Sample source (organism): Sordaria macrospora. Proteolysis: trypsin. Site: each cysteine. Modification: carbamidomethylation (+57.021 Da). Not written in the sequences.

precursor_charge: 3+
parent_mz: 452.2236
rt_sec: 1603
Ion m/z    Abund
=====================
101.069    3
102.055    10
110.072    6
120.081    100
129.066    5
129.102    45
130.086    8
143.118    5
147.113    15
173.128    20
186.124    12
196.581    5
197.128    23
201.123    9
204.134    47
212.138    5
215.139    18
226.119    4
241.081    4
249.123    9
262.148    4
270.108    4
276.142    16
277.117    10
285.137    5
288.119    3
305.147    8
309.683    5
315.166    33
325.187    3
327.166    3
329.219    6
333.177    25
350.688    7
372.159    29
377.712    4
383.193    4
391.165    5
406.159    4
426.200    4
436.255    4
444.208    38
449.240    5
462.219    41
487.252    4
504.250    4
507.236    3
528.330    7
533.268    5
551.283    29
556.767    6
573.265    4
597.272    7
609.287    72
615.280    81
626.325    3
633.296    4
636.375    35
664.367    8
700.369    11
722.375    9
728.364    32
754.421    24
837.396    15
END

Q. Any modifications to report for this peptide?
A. Yes. Present: oxidation on M3.

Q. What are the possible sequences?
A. EIM[Oxidation]KDIFEEGK [high, 99%]

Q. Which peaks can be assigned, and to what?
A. 147.11 y1 +K; 204.13 y2 +G; 333.18 y3 +E; 462.22 y4 +E; 609.29 y5 +F; 305.15 y5^2+; 722.38 y6 +I; 837.40 y7 +D; 556.77 y9^2+ +M[Oxidation]K; 633.30 b5; 129.10 y1-H2O; 130.09 y1-NH3; 186.12 y2-H2O; 315.17 y3-H2O; 444.21 y4-H2O; 372.16 b3-H2O; 615.28 b5-H2O; 728.36 b6-H2O; 102.06 a1; 215.14 a2; 249.12 internal-FE-CO; 277.12 internal-FE; 391.17 internal-M[Oxidation]KD; 406.16 internal-FEE; 504.25 internal-IM[Oxidation]KD; 120.08 imm F